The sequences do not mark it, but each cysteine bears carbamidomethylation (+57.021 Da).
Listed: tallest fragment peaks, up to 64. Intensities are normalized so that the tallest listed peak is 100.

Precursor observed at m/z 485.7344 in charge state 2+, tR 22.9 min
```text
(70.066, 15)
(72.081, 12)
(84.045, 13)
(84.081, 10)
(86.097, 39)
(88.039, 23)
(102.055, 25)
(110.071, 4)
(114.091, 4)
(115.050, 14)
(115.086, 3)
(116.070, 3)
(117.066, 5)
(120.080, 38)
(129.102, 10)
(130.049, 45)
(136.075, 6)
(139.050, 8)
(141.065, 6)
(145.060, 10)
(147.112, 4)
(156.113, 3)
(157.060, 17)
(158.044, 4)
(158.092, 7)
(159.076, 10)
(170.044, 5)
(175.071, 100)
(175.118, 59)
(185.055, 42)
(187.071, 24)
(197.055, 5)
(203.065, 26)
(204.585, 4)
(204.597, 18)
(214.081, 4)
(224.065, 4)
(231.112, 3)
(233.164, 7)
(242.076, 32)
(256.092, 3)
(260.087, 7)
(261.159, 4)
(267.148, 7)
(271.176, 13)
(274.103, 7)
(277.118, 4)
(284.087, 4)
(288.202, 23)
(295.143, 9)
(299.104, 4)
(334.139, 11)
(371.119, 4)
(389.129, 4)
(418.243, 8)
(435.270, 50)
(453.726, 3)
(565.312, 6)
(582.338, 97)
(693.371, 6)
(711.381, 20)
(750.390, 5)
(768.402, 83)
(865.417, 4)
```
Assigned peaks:
- 175.118: y1
- 288.202: y2
- 435.270: y3
- 582.338: y4
- 711.381: y5
- 768.402: y6
- 203.065: b2
- 260.087: b3
- 389.129: b4
- 158.092: y1-NH3
- 271.176: y2-NH3
- 418.243: y3-NH3
- 565.312: y4-NH3
- 693.371: y5-H2O
- 750.390: y6-H2O
- 185.055: b2-H2O
- 242.076: b3-H2O
- 371.119: b4-H2O
- 88.039: a1
- 175.071: a2
- 117.066: internal-SG-CO
- 145.060: internal-SG
- 159.076: internal-GE-CO
- 187.071: internal-GE
- 233.164: internal-FI-CO
- 256.092: internal-SGE-H2O
- 261.159: internal-FI
- 267.148: internal-FF-CO
- 274.103: internal-SGE
- 277.118: internal-EF
- 295.143: internal-FF
- 334.139: internal-GEF
- 84.045: imm. E-H2O
- 86.097: imm. L/I
- 102.055: imm. E
- 120.080: imm. F
Sequence: DSGEFFIR (prob. 99%)
Mass error: -1.4 ppm
Explained intensity: 78%
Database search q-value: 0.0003
Taxon: Mus musculus
Residues the ladder does not order: D1-S2

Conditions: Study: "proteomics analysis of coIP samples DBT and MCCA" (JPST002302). Sample: Mus musculus. Sample details: genotype: wild type; treatment: anti-MCCA antibody pull-down. Proteolysis was carried out with trypsin. Instrument: Q Exactive; fragmentation: HCD.